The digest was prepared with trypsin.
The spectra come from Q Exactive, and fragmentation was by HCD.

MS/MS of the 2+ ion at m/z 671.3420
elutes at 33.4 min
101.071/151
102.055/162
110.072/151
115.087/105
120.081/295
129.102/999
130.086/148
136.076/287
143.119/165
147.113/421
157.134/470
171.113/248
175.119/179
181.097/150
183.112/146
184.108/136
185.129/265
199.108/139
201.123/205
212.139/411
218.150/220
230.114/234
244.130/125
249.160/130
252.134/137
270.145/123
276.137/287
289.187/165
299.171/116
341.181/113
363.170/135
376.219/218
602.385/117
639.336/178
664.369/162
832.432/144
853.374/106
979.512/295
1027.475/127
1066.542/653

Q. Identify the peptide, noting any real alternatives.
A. M[Oxidation]KSFDDLLSAAK, confident

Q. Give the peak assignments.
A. 147.113 [y1], 218.150 [y2], 289.187 [y3], 376.219 [y4], 602.385 [y6], 979.512 [y9], 1066.542 [y10], 276.137 [b2], 363.170 [b3], 853.374 [b7], 129.102 [y1-H2O], 130.086 [y1-NH3], 201.123 [y2-NH3], 212.139 [b2-CH4SO], 299.171 [b3-CH4SO], 639.336 [parent-CH4SO(2+)], 230.114 [int. SAA], 120.081 [imm F]

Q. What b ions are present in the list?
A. b2, b3 and b7.